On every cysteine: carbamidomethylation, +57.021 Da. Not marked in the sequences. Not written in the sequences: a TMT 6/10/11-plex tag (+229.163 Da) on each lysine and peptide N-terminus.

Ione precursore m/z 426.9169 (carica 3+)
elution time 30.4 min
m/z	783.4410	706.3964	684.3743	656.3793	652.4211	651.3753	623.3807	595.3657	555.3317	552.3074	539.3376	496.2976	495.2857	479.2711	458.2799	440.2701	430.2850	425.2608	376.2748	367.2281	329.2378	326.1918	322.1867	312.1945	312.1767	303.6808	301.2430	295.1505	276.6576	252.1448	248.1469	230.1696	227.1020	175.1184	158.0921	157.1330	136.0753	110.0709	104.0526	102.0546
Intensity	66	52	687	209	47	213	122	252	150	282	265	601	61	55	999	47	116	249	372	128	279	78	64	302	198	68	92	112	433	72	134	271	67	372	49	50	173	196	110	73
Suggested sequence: VEPEVAIHR
ID confidence: 0.99
PTMs: only the fixed ones | Molecular formula: C54[13C]4H96N15[15N]O16 | Cleavages seen: 8 of 8 | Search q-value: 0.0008 | Protein match: Ribosomal protein S20 (RPS20, A0ABI7XY48) | Location: 11-19 | Residues whose order the peaks leave open: none
Fragment annotation: 175.1184 = y1, 312.1767 = y2, 425.2608 = y3, 496.2976 = y4, 595.3657 = y5, 329.2378 = b1, 458.2799 = b2, 555.3317 = b3, 684.3743 = b4, 783.4410 = b5, 158.0921 = y1-NH3, 295.1505 = y2-NH3, 479.2711 = y4-NH3, 706.3964 = y6-H2O, 440.2701 = b2-H2O, 301.2430 = a1, 430.2850 = a2, 656.3793 = a4, 227.1020 = int. EP, 322.1867 = int. AIH, 102.0546 = E immonium, 110.0709 = H immonium, 230.1696 = whole tag

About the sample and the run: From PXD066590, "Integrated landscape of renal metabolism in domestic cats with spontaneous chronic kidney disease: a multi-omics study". The specimen is from Felis catus. Sample details: material: kidney cortex. The peptides result from digestion with trypsin. MS/MS acquired on Orbitrap Fusion Lumos.